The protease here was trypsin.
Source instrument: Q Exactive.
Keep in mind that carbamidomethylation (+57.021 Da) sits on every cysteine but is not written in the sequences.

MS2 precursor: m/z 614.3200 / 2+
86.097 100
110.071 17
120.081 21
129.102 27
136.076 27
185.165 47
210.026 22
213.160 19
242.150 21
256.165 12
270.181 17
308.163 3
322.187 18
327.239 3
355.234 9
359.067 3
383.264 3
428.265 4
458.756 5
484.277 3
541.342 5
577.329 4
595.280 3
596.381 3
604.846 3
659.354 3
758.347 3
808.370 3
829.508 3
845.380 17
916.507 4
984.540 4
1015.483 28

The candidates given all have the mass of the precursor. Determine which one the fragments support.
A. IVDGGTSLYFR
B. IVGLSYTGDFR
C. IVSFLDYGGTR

The answer is B.

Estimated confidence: very strong
Peak annotations:
- 322.187: y2
- 595.280: y5
- 758.347: y6
- 845.380: y7
- 1015.483: y9
- 213.160: b2
- 270.181: b3
- 383.264: b4
- 185.165: a2
- 86.097: L/I immonium
- 120.081: F immonium
- 136.076: Y immonium